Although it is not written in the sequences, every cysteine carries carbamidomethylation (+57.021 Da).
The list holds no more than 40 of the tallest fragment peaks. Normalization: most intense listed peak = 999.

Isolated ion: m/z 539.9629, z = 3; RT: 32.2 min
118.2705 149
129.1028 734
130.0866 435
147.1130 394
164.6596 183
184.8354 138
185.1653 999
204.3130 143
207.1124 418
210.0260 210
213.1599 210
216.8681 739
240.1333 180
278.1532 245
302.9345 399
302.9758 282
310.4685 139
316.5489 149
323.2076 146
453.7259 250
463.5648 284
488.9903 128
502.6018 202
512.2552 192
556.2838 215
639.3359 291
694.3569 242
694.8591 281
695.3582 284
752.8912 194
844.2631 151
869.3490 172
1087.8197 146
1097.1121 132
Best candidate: LVQKKDTGHVYAMK (0.99)
Modifications: none
Theoretical neutral mass: 1616.8708 Da
Precursor error: -2.5 ppm
Explained intensity: 50%
Bonds covered: 6 of 13
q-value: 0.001
Source protein: Serine/threonine-protein kinase 38 (STK38, Q15208)
Species: Homo sapiens
Observed mass: 1616.867 Da
Residues the ladder does not order: L1-V2, K4-D6, T7-V10, Y11-A12
Ions assigned: 129.1028 = y1-H2O | 130.0866 = y1-NH3 | 147.1130 = y1 | 185.1653 = a2 | 213.1599 = b2 | 278.1532 = y2 | 323.2076 = b3-H2O | 453.7259 = y8²⁺ | 512.2552 = y4 | 639.3359 = y11²⁺ | 694.3569 = y12-H2O²⁺ | 694.8591 = y12-NH3²⁺ | 695.3582 = y12-NH3²⁺ isotope

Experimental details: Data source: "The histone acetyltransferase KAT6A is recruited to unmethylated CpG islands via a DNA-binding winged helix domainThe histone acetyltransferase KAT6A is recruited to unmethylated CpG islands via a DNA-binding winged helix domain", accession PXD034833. The specimen is from Homo sapiens. Recorded for this sample: strain: HEK293; material: cells; extract: FLAG immunoprecipitation. The digesting enzyme was trypsin. Spectra were acquired by HCD fragmentation; the instrument was Q Exactive HF.